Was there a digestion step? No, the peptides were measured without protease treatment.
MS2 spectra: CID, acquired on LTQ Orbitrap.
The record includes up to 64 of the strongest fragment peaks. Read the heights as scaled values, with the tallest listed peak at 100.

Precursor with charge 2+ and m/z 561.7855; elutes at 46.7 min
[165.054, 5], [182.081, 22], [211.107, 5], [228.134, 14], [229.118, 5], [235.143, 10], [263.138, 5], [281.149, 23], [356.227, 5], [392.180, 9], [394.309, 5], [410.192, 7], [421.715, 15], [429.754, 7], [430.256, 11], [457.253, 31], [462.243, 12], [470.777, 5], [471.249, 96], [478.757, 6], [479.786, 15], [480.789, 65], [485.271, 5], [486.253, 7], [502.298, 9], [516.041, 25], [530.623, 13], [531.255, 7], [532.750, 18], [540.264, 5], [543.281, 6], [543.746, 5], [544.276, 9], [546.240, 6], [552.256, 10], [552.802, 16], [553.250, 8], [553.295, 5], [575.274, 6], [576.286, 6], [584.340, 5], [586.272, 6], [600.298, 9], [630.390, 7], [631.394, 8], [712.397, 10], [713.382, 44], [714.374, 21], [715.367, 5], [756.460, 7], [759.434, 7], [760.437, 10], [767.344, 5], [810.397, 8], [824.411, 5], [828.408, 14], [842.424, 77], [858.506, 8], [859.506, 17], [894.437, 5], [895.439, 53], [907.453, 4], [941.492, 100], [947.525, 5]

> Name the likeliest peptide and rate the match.
VQKEDIEVY - confident

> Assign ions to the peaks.
182.081 -> y1 | 211.107 -> b2-17 | 228.134 -> b2 | 229.118 -> int(DI) | 281.149 -> y2 | 356.227 -> b3 | 392.180 -> y3-18 | 410.192 -> y3 | 421.715 -> b7^2 | 462.243 -> b8-18^2 | 471.249 -> b8^2 | 485.271 -> b4 | 486.253 -> int(KEDI) | 600.298 -> b5 | 713.382 -> b6 | 767.344 -> y6 | 824.411 -> b7-18 | 842.424 -> b7 | 895.439 -> y7 | 941.492 -> b8
Likely co-fragmented peptide: YVVEKVLDR, 2+, precursor 560.82. Ions: 263.138 -> b2 | 502.298 -> y4 | 630.390 -> y5 | 759.434 -> y6 | 858.506 -> y7